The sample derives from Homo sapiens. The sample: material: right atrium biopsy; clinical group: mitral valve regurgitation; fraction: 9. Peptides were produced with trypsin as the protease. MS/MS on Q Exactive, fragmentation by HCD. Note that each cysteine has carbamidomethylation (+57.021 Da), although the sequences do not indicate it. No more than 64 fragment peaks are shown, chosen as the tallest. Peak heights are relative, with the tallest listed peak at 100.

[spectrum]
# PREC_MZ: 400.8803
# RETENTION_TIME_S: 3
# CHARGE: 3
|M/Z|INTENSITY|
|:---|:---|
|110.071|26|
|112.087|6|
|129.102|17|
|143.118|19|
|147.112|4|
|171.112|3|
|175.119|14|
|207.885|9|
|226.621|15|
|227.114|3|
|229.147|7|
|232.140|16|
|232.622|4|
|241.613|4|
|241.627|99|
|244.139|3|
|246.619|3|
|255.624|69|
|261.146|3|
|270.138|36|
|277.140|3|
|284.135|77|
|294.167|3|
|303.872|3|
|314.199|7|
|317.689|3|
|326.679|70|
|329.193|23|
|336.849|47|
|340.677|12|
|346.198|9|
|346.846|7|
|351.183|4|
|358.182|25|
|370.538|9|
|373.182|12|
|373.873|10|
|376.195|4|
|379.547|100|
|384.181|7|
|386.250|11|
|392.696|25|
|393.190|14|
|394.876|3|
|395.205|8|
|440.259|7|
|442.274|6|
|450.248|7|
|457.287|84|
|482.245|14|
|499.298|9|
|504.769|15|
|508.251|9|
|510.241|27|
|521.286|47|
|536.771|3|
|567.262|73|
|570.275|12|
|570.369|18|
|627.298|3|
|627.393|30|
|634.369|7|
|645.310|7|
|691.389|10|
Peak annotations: 147.112 -> y1 +K; 450.248 -> y3 +M[Oxidation]R; 521.286 -> y4 +A; 261.146 -> y4^2+; 634.369 -> y5 +I; 317.689 -> y5^2+; 691.389 -> y6 +G; 346.198 -> y6^2+; 244.139 -> b2 +SR; 373.182 -> b3 +E; 510.241 -> b4 +H; 255.624 -> b4^2+; 567.262 -> b5 +G; 284.135 -> b5^2+; 340.677 -> b6^2+ +I; 376.195 -> b7^2+ +A; 129.102 -> y1-H2O; 386.250 -> y3-CH4SO; 457.287 -> y4-CH4SO; 229.147 -> y4-CH4SO^2+; 570.369 -> y5-CH4SO; 627.393 -> y6-CH4SO; 314.199 -> y6-CH4SO^2+; 227.114 -> b2-NH3; 246.619 -> b4-H2O^2+; 482.245 -> a4; 379.547 -> prec-CH4SO^3+; 394.876 -> prec-H2O^3+; 395.205 -> prec-NH3^3+; 110.071 -> immonium H; 112.087 -> immonium R-NH3
Proposed peptide: SREHGIAM[Oxidation]RK - 0.99